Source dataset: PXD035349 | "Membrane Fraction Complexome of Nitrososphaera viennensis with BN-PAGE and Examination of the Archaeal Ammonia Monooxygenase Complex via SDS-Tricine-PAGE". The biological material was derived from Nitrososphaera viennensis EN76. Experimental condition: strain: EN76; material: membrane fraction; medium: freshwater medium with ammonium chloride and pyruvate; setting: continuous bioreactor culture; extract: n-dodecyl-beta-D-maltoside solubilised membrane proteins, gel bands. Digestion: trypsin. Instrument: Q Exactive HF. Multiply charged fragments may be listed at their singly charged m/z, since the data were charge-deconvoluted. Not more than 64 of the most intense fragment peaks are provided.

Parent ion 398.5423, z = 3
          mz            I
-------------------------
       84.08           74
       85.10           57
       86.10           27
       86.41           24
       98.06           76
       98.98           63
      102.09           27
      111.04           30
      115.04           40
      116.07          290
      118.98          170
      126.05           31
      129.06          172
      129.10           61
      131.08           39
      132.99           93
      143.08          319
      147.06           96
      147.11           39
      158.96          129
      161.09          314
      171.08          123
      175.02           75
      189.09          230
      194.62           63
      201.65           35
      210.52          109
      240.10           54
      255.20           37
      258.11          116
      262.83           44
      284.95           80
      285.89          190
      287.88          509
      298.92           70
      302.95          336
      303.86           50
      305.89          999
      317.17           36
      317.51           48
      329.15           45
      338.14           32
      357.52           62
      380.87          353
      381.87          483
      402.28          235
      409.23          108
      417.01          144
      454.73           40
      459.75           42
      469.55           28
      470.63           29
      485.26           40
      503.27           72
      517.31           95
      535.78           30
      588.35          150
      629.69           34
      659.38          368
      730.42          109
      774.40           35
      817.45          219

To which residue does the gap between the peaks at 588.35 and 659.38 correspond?
Subtraction gives 71.03, which matches the residue mass of alanine (A) (71.04).

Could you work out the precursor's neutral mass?
(m/z − 1.00728) × 3 = 1192.605 Da.

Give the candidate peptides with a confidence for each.
STSTSAAADVRK
Assignment confidence: 99%

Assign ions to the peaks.
m/z 84.08: immonium K-17
m/z 129.10: y1-18
m/z 147.11: y1
m/z 161.09: a2
m/z 171.08: b2-18
m/z 189.09: b2
m/z 201.65: y3^2
m/z 258.11: b3-18
m/z 329.15: internal-AAAD
m/z 402.28: y3
m/z 409.23: y8^2
m/z 459.75: y9^2
m/z 503.27: y10^2
m/z 517.31: y4
m/z 588.35: y5
m/z 659.38: y6
m/z 730.42: y7
m/z 817.45: y8

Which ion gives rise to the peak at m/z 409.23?
It is y8^2 at m/z 409.23: the last 8 residues (SAAADVRK), charge 2+.

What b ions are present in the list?
b2.

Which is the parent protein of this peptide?
Uncharacterized protein (NVIE_027040, A0A060HVB6), residues 71 to 82.

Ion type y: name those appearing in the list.
y1, y3, y4, y5, y6, y7, y8, y9 and y10.